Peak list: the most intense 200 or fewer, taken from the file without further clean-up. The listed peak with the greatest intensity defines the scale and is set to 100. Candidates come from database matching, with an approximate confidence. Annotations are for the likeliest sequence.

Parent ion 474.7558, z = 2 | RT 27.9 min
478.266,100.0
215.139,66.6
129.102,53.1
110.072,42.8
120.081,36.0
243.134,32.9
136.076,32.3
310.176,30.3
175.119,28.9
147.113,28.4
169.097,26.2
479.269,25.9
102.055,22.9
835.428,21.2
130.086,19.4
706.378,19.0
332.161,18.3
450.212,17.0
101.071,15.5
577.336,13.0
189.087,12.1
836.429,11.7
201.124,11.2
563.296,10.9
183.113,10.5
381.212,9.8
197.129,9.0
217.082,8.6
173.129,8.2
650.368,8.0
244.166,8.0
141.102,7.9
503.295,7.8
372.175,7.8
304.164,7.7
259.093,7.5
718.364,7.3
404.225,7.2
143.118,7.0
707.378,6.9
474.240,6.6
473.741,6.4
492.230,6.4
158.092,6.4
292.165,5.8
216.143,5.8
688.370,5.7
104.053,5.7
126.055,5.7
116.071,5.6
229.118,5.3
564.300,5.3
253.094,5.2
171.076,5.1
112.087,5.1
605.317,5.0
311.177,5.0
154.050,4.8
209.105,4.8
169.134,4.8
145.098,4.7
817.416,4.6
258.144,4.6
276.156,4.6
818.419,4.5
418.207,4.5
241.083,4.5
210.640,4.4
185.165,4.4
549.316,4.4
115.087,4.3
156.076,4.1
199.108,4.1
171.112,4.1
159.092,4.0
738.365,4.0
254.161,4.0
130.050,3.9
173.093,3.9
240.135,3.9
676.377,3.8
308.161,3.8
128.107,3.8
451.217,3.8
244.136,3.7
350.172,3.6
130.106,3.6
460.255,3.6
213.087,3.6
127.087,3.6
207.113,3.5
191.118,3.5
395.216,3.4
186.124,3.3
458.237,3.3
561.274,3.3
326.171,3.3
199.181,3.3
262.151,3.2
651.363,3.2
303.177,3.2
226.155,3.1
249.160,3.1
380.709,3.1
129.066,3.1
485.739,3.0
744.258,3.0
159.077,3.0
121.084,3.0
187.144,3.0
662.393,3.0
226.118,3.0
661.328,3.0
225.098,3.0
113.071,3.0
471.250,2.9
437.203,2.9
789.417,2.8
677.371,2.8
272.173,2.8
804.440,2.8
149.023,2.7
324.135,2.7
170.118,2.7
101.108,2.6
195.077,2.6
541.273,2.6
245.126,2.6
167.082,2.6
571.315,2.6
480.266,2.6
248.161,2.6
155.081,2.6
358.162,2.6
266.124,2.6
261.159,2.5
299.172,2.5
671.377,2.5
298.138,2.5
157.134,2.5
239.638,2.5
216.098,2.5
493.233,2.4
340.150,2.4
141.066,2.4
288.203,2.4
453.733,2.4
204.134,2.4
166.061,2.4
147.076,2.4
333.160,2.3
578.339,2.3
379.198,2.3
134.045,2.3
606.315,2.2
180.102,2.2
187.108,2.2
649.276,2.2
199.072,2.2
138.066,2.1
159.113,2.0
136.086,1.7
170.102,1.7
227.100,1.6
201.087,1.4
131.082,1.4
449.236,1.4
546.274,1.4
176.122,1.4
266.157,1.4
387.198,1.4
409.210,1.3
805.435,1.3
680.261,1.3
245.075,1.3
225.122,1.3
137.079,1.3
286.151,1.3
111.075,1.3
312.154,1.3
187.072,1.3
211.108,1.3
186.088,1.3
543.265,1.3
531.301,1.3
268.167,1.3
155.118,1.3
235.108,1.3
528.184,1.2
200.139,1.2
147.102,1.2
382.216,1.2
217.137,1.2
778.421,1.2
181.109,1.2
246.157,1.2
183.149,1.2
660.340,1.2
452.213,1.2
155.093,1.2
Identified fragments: 147.11: y1+ +K, 310.18: y2+ +Y, 381.21: y3+ +A, 478.27: y4+ +P, 239.64: y4++, 577.34: y5+ +V, 706.38: y6+ +E, 835.43: y7+ +E, 243.13: b2+ +LE, 372.18: b3+ +E, 471.25: b4+ +V, 129.10: y1-H2O+, 130.09: y1-NH3+, 292.17: y2-H2O+, 460.26: y4-H2O+, 688.37: y6-H2O+, 817.42: y7-H2O+, 409.21: y7-H2O++, 225.12: b2-H2O+, 215.14: a2+, 268.17: int. VPA, 308.16: int. EVP-H2O, 326.17: int. EVP, 332.16: int. PAY, 340.15: int. EEV-H2O, 358.16: int. EEV, 101.11: Imm-K, 102.06: Imm-E, 136.08: Imm-Y, 130.11: y1-H2O+ isotope, 137.08: Imm-Y isotope, 216.14: a2+ isotope, 244.14: b2+ isotope, 311.18: y2+ isotope, 333.16: int. PAY isotope, 382.22: y3+ isotope, 479.27: y4+ isotope, 578.34: y5+ isotope, 707.38: y6+ isotope, 818.42: y7-H2O+ isotope, 836.43: y7+ isotope
Leading candidate: LEEVPAYK
Certainty: very strong
Modified residues: none
Molecular formula: C44H69N9O14
Precursor mass error: +0.7 ppm
Share of listed intensity explained: 46%
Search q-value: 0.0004
Protein match: GH11341p (Rpn5, Q9V3Z4)
Protein positions: 343-350
Species: Drosophila melanogaster
Order not shown by the fragments: none
Further peaks fit a co-eluting peptide: SEM[Oxidation]DHQILGM[Oxidation]AR, charge 3, m/z 473.88; its peaks: 175.12: y1+, 217.08: b2+, 246.16: y2+, 450.21: y4+, 563.30: y5+, 676.38: y6+, 744.26: b6+, 804.44: y7+

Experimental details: The sample was obtained from Drosophila melanogaster. Recorded for this sample: strain: w1118; material: ovary; genotype: wild type (control); time: 3-5 days old; treatment: Nxf3 immunoprecipitation; extract: anti-Nxf3 immunoprecipitate, on-bead trypsin digest. Proteolytic enzyme: trypsin. Tandem mass spectra were obtained on Q Exactive HF by means of HCD fragmentation.